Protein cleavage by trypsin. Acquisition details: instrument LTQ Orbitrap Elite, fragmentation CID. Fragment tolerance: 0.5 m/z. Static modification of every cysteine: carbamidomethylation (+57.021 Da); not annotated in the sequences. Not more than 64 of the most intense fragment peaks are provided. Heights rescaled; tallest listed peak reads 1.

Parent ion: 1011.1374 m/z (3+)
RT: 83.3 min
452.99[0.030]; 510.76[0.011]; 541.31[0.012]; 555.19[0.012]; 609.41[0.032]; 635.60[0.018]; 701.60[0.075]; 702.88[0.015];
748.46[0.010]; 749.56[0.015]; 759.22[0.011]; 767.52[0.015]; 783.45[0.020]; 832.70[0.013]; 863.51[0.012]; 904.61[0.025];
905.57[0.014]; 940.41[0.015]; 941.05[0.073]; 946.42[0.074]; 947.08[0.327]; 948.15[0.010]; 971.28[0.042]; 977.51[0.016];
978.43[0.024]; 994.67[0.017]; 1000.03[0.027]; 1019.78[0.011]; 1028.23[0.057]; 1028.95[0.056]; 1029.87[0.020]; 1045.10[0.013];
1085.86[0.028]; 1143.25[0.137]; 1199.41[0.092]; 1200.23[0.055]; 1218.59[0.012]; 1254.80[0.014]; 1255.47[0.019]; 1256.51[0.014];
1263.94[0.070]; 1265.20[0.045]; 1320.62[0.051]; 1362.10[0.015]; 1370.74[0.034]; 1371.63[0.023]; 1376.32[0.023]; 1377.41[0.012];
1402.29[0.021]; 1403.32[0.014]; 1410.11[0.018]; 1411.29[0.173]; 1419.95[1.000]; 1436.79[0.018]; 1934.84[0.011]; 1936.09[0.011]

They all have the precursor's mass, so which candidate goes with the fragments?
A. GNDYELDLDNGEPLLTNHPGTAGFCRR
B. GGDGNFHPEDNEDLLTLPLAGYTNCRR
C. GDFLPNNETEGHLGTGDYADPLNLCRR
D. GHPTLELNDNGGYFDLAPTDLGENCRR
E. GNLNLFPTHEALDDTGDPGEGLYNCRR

Select D (GHPTLELNDNGGYFDLAPTDLGENCRR).

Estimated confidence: 0.99
Assigned peaks: 452.99 (y7++); 609.41 (y10++); 701.60 (y12++); 904.61 (y7+); 905.57 (y7+ isotope); 971.28 (y17++); 1028.23 (y18++); 1085.86 (y19++); 1199.41 (y21++); 1263.94 (y22++); 1370.74 (y24++)